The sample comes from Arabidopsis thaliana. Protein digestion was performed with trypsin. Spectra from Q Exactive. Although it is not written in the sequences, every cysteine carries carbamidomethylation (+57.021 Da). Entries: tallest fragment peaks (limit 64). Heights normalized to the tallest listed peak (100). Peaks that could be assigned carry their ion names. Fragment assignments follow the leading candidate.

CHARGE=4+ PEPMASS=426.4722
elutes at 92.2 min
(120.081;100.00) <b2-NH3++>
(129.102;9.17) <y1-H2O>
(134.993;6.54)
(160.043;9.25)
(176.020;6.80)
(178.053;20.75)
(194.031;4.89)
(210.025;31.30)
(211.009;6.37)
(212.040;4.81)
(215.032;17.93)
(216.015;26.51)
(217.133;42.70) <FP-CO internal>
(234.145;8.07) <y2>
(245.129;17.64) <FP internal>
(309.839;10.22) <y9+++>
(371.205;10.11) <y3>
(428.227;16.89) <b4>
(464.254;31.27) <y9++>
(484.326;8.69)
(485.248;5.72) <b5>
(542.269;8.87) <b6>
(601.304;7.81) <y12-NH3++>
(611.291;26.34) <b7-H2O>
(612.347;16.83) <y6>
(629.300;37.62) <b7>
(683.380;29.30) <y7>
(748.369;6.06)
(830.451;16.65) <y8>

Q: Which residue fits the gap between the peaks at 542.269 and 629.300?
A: With a residue mass of 87.032, serine (S) matches the gap of 87.031.

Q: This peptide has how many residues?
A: Length: 17 residues.

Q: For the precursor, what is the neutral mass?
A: Applying (m/z − 1.00728) × 4 yields 1701.860 Da.

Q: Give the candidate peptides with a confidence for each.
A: RVGDGGSFPFAGALHSK, probability 99%

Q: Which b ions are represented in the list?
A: b4, b5, b6 and b7.